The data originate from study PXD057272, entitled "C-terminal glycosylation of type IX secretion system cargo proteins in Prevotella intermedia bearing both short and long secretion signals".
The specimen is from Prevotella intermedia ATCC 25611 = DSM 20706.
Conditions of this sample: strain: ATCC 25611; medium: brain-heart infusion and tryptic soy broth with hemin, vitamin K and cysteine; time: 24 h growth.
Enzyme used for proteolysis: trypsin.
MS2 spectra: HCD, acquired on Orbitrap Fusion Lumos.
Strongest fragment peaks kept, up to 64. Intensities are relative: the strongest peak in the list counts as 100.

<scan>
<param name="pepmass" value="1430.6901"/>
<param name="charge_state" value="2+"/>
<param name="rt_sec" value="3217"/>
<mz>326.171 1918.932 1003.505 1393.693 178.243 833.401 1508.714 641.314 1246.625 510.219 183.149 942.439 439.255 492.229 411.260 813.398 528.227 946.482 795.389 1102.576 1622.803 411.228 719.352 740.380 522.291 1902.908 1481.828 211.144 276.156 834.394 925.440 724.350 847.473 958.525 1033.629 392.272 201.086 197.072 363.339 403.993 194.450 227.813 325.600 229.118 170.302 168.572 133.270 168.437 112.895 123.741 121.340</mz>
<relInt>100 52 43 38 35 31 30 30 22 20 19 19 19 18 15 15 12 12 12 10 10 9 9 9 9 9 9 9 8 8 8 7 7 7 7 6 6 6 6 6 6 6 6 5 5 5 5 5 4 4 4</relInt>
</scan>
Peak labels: 183.149 internal PI-CO; 201.086 internal AE; 211.144 internal PI; 229.118 internal ID; 276.156 y2; 326.171 internal DPI; 439.255 internal PIDI; 492.229 y4; 510.219 b5-H2O; 528.227 b5; 641.314 b6; 719.352 y6; 724.350 b7-H2O; 795.389 b8-H2O; 813.398 b8; 833.401 y7; 942.439 b9; 946.482 y8; 1003.505 y9; 1102.576 y10; 1246.625 y12; 1393.693 y13; 1508.714 y14; 1918.932 y18
Assignment: SDPIDITAEPAELDFGSVGINQVSEEK (confidence 99%)
PTMs: none | Theoretical neutral mass: 2859.3662 Da | Mass error: -0.2 ppm | Observed mass: 2859.366 Da